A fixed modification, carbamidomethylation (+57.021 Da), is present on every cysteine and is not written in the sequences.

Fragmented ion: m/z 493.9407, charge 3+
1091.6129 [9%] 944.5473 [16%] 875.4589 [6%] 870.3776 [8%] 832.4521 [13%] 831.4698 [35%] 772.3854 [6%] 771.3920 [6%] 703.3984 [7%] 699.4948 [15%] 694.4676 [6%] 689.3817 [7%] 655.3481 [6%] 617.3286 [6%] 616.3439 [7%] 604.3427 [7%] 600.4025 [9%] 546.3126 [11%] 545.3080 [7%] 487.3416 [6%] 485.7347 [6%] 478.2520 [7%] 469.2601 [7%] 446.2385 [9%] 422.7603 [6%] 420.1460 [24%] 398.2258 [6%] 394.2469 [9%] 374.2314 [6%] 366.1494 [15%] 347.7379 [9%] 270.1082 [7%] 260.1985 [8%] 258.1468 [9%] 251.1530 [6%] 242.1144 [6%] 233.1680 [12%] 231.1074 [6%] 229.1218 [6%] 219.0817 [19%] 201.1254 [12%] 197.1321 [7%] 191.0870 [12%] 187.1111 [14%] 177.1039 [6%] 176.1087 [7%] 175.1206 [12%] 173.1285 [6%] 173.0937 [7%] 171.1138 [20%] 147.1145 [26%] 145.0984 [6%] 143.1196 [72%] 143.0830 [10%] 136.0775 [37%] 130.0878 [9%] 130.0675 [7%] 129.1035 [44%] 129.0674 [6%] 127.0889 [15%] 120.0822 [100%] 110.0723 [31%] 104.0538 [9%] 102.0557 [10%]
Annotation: [(147.1145, "y1 +K"), (703.3984, "y6"), (831.4698, "y8 +GA"), (944.5473, "y9 +L"), (1091.6129, "y10 +F"), (546.3126, "y10++"), (655.3481, "y12++ +SM"), (171.1138, "b2 +AV"), (258.1468, "b3 +S"), (129.1035, "y1-H2O"), (130.0878, "y1-NH3"), (143.1196, "a2"), (366.1494, "internal SMF"), (102.0557, "imm E"), (104.0538, "imm M"), (120.0822, "imm F")]
Top candidate: AVSMFLGAVEEAKK - 99%
Theoretical neutral mass: 1478.7803 Da | Intensity explained: 46% | Bond coverage: 7 of 13 | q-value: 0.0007 | Protein: Alpha-aminoadipic semialdehyde dehydrogenase (ALDH7A1, P49419) | Precursor neutral mass: 1478.800 Da | Cleavage: one end was not made by the enzyme

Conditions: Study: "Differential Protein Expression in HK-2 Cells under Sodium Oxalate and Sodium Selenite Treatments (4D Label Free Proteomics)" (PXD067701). Sample origin: Homo sapiens. Sample details: strain: HK-2; material: cells. Cleaved with trypsin. Acquisition: HCD on Q Exactive.